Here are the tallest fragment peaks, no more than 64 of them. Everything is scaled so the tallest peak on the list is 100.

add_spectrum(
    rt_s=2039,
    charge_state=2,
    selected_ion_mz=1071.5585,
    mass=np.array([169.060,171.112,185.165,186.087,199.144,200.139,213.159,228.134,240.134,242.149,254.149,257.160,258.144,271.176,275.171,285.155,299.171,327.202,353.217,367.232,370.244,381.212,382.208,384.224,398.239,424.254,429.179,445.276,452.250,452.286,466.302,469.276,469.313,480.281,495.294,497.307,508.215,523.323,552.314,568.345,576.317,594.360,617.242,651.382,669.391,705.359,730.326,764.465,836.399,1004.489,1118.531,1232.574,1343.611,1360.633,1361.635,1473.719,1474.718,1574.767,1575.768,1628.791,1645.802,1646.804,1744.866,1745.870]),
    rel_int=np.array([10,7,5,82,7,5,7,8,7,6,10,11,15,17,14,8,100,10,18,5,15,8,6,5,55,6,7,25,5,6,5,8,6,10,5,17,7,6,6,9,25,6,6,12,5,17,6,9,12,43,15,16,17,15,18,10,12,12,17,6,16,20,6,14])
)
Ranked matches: {"ANIVVATIQNNPAMEMGIQK": 0.99}
Mods: none | Elemental formula: C91H156N26O29S2 | Precursor mass error: +2.4 ppm | Species: Methanothermobacter thermautotrophicus | Observed mass: 2141.102 Da | Residues whose order the peaks leave open: A1-N2, P12-A13, G17-I18, Q19-K20
Assigned peaks:
| m/z | ion |
|---|---|
| 169.060 | b2-NH3 |
| 171.112 | internal-VA |
| 185.165 | internal-IV-CO |
| 186.087 | b2 |
| 199.144 | internal-VV |
| 200.139 | internal-NI-CO |
| 213.159 | internal-IV |
| 228.134 | internal-NI |
| 242.149 | internal-IQ |
| 257.160 | y2-H2O |
| 258.144 | y2-NH3 |
| 271.176 | a3 |
| 275.171 | y2 |
| 299.171 | b3 |
| 327.202 | internal-NIV |
| 370.244 | y3-H2O |
| 381.212 | b4-NH3 |
| 398.239 | b4 |
| 429.179 | internal-PAME |
| 445.276 | y4 |
| 469.313 | a5 |
| 480.281 | b5-NH3 |
| 497.307 | b5 |
| 568.345 | b6 |
| 576.317 | y5 |
| 617.242 | internal-PAMEMG |
| 651.382 | b7-H2O |
| 669.391 | b7 |
| 705.359 | y6 |
| 764.465 | b8-H2O |
| 836.399 | y7 |
| 1004.489 | y9 |
| 1118.531 | y10 |
| 1232.574 | y11 |
| 1343.611 | y12-NH3 |
| 1360.633 | y12 |
| 1361.635 | y12 iso1 |
| 1473.719 | y13 |
| 1474.718 | y13 iso1 |
| 1574.767 | y14 |
| 1575.768 | y14 iso1 |
| 1645.802 | y15 |
| 1646.804 | y15 iso1 |
| 1744.866 | y16 |

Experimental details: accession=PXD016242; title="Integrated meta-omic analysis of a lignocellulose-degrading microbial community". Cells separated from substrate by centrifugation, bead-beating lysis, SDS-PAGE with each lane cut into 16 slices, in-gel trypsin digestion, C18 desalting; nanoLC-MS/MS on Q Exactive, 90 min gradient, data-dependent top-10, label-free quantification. Conditions of this sample: organism: SEM1b microbial consortium (Ruminiclostridium thermocellum, Coprothermobacter proteolyticus, Methanothermobacter thermautotrophicus and others); material: cells from culture; medium: spruce cellulose medium; time: 18 h. For digestion, trypsin was used. Acquired on Q Exactive with HCD.